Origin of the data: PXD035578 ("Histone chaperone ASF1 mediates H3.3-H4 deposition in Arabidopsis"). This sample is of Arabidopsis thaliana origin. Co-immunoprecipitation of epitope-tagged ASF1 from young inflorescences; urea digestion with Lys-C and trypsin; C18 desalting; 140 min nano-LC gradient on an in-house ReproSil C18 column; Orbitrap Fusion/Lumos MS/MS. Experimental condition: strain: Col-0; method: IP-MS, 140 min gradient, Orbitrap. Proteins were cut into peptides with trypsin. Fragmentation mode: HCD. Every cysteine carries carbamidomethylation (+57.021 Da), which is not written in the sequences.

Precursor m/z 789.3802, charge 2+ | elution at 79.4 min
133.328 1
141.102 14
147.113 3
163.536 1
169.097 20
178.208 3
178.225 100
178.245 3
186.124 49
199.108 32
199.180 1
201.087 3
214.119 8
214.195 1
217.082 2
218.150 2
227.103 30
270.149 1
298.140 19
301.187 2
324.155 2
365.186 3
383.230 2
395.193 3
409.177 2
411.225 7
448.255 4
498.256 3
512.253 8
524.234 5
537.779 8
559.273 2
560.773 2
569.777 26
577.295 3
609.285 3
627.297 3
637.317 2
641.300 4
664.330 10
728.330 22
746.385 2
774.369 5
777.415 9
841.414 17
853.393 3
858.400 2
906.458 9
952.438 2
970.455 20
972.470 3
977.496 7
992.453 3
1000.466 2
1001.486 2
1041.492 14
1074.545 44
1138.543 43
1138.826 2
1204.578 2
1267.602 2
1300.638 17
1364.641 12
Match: NVPEPAELSEFM[Oxidation]AK [almost certain, 99%]
Modifications: oxidation on M12 | Matched intensity: 61% | Bond coverage: 11 of 13 | Stretches of unproven order: N1-V2, P3-E4
Ion assignments: 147.11 is y1+; 186.12 is a2+; 214.12 is b2+; 218.15 is y2+; 298.14 is int(EPA); 301.19 is y3-CH4SO+; 324.16 is int(PEP); 365.19 is y3+; 395.19 is int(PEPA); 411.23 is int(PAEL); 448.26 is y4-CH4SO+; 498.26 is int(PAELS); 512.25 is y4+; 524.23 is int(PEPAE); 537.78 is y10-CH4SO++; 560.77 is y10-H2O++; 569.78 is y10++; 577.30 is y5-CH4SO+; 627.30 is int(PAELSE); 637.32 is int(PEPAEL); 641.30 is y5+; 664.33 is y6-CH4SO+; 728.33 is y6+; 777.42 is y7-CH4SO+; 841.41 is y7+; 906.46 is y8-CH4SO+; 952.44 is y8-H2O+; 970.46 is y8+; 977.50 is y9-CH4SO+; 1041.49 is y9+; 1074.55 is y10-CH4SO+; 1138.54 is y10+; 1300.64 is y12-CH4SO+; 1364.64 is y12+